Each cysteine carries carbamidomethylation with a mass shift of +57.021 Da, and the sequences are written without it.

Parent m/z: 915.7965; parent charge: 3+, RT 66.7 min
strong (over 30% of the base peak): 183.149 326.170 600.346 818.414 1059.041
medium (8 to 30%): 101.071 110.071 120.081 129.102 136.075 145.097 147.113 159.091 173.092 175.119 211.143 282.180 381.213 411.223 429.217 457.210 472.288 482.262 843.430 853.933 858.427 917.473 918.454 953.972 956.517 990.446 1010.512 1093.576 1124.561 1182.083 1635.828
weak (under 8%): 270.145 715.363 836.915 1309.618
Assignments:
mz,ion
101.071,Q immonium
110.071,H immonium
145.097,a2
159.091,W immonium
173.092,b2
175.119,y1
183.149,internal PL-CO
211.143,internal PL
270.145,b3
282.180,internal APL
326.170,internal PLD
411.223,internal PLAE
457.210,internal PLDM
472.288,y4
482.262,internal PLAEA
600.346,y5
818.414,y14²⁺
843.430,y7
853.933,y15²⁺
858.427,y23³⁺
918.454,y16²⁺
953.972,y17²⁺
956.517,y8
1010.512,y18²⁺
1059.041,y19²⁺
1093.576,y9
1124.561,y20²⁺
1182.083,y21²⁺
1635.828,y14
Plausible peptides:
#1 TAPLDMPLAEAPASTWHLQDQPISR 99%
Modified residues: none
Elemental formula: C121H189N33O38S
Calculated monoisotopic mass: 2744.3592 Da
Mass error: +3.1 ppm
Intensity explained: 82%
Bond coverage: 16 of 24
Stretches of unproven order: T1-A2, P12-W16, Q19-D20, P22-S24

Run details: Organism of origin: Homo sapiens. Sample details: material: ejaculated spermatozoa. The proteins were cleaved with trypsin. The experiment used HCD for fragmentation.